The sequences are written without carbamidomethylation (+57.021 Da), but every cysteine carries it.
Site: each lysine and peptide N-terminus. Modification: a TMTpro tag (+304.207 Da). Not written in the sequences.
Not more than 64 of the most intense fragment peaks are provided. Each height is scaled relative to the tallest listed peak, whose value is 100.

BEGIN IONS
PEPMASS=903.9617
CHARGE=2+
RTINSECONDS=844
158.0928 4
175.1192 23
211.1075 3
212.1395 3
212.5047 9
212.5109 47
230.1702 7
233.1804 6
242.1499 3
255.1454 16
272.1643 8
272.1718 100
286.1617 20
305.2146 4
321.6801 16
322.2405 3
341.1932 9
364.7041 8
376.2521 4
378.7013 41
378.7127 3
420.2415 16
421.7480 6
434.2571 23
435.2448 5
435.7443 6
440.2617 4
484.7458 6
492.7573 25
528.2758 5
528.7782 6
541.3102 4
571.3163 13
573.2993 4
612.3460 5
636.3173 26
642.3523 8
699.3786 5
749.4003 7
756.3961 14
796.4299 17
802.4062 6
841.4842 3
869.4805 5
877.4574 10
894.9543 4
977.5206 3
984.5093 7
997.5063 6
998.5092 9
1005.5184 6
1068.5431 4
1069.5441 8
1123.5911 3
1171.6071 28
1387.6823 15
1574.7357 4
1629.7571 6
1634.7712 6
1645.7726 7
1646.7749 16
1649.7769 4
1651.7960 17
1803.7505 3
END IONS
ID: DTDLQQTQATEPR (secure)
PTMs: only the fixed ones
Molecular formula: C68[13C]7H124N20[15N]2O29
Calculated mass: 1805.9080 Da
Matched intensity: 37%
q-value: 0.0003
Neutral mass: 1805.909 Da
Order not shown by the fragments: T2-D3, T7-Q8, A9-E11
Identified fragments: 158.0928 y1-NH3 | 175.1192 y1 | 255.1454 y2-NH3 | 272.1718 y2 | 305.2146 whole tag | 420.2415 b1 | 573.2993 y5 | 636.3173 b3 | 749.4003 b4 | 802.4062 y7 | 877.4574 b5 | 894.9543 prec-H2O^2+ | 977.5206 a6 | 1005.5184 b6 | 1171.6071 y10 | 1387.6823 y12

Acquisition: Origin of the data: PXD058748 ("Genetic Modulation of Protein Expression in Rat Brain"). Origin (species): Rattus norvegicus. Recorded for this sample: material: whole brain. Enzyme used for proteolysis: trypsin. For these measurements the instrument was Orbitrap Fusion and fragmentation was done by HCD.